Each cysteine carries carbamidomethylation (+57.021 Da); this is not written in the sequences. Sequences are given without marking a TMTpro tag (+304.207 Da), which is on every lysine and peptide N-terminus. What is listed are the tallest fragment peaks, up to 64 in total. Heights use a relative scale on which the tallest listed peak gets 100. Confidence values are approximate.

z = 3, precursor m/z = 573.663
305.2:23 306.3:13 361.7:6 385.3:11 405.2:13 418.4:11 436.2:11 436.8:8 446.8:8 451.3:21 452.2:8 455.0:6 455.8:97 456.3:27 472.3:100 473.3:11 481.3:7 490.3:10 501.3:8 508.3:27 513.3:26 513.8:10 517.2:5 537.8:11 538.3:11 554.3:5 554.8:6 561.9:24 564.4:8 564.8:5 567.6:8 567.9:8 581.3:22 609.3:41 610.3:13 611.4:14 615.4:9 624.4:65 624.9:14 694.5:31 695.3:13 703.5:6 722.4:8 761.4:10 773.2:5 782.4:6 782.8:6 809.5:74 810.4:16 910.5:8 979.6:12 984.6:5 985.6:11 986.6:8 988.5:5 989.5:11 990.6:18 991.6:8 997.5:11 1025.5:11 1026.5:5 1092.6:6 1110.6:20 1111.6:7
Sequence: LYLN[Deamidated]TSIHPSIR
Est. probability: 0.70
Also possible: none in contention
Fragment annotation: 305.2 = y5++, 361.7 = y6++, 405.2 = y7++, 418.4 = b1, 455.8 = y8++, 472.3 = y4, 473.3 = y4 isotope, 490.3 = b6-H2O++, 513.3 = y9++, 567.9 = p-H2O+++, 581.3 = b2, 609.3 = y5, 610.3 = y5 isotope, 615.4 = b8-H2O++, 624.4 = b8++, 694.5 = b3, 695.3 = b3 isotope, 722.4 = y6, 773.2 = b11++, 809.5 = y7 or b4, 979.6 = b6-H2O, 997.5 = b6, 1025.5 = y9, 1026.5 = y9 isotope, 1092.6 = b7-H2O, 1110.6 = b7, 1111.6 = b7 isotope

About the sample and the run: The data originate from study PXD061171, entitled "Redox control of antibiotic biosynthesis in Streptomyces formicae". Taxon: Streptomyces formicae. The protease here was trypsin. Fragment spectra were generated by CID and measured on Orbitrap Eclipse. Fragment masses are of low resolution, good to about 0.5 m/z.